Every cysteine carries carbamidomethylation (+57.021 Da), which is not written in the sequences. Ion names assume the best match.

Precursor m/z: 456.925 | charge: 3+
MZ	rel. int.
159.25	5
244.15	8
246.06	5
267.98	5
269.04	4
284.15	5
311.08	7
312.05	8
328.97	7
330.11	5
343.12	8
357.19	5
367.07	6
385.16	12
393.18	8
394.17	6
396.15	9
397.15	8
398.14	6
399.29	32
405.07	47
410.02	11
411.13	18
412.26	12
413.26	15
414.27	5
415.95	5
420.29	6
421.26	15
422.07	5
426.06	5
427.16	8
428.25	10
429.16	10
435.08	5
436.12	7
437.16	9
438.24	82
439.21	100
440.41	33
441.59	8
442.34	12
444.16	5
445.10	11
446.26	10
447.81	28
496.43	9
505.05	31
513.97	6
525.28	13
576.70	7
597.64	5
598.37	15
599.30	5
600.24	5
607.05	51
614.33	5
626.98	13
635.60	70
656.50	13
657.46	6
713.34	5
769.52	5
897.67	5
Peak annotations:
ion	m/z
y8++	513.97
y9++	607.05
y9+++	405.07
y10++	635.60
b9++	505.05
b8-H2O++	439.21
b10+++ or b7++	399.29
imm. W	159.25
Matches:
- VGWKRGNPIWR (75%)
Precursor neutral mass: 1367.753 Da

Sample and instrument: Derived from Homo sapiens. Sample details: material: cells; genotype: Flag-p62 K264Q (acetylation-mimic) expression; treatment: pull-down bait Flag-p62-K264Q; extract: Flag-M2 affinity purification. Proteolytic enzyme: trypsin. The instrument in this experiment was LTQ Orbitrap Elite; ions were fragmented by CID. Fragment tolerance: 0.5 m/z.